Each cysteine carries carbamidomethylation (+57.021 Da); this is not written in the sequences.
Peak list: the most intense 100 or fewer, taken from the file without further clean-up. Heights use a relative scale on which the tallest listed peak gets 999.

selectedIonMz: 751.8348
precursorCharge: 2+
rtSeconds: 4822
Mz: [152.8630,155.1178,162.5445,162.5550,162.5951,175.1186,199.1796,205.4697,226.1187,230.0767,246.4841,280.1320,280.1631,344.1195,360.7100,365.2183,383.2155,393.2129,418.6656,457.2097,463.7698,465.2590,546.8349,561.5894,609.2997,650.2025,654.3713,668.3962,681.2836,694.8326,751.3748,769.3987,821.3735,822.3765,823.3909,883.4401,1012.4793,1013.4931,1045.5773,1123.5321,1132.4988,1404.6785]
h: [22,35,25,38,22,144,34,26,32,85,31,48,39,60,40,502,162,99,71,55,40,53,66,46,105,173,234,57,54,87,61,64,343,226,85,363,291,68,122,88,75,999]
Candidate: (-17.03)-QVS(+79.97)IENDSALAHR
Confidence: near certain
Intensity explained: 27% | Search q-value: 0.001 | Stretches of unproven order: Q1-I4, S8-L10, A11-H12
Ions assigned: 175.1186 (y1), 280.1320 (b3-H3PO4), 383.2155 (y3), 393.2129 (b4-H3PO4), 654.3713 (y6), 769.3987 (y7), 883.4401 (y8), 1012.4793 (y9)

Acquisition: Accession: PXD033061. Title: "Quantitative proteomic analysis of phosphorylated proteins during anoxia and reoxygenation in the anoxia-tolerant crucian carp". The sample comes from Carassius carassius. The sample: material: brain; extract: phosphopeptides (TiO2 enrichment). Digestion: trypsin. Spectra were acquired on Q Exactive.